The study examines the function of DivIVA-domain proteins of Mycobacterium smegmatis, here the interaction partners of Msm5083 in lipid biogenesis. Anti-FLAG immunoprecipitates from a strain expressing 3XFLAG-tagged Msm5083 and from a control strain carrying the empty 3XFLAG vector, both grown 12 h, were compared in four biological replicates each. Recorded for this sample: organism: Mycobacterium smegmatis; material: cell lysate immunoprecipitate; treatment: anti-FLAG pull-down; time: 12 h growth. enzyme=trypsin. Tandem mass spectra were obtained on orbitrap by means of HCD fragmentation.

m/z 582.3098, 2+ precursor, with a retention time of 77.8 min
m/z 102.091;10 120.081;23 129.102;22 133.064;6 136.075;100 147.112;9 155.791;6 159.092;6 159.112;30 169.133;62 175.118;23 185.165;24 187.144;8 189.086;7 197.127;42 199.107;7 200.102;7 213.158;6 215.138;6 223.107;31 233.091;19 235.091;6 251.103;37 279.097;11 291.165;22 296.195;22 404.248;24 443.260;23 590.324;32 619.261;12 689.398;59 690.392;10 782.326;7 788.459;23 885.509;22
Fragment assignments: 147.112 is y1, 291.165 is y3, 404.248 is y4, 590.324 is y5, 689.398 is y6, 788.459 is y7, 885.509 is y8, 443.260 is y8++, 279.097 is b2, 129.102 is y1-H2O, 251.103 is a2, 169.133 is PV-CO internal, 197.127 is PV internal, 296.195 is PVV internal, 136.075 is imm. Y, 159.092 is imm. W
Leading candidate: YDPVVWLGSK
ID confidence: 99%
Other possibilities: n/a
Monoisotopic mass: 1162.6023 Da; Matched intensity: 68%; Bond coverage: 7 of 9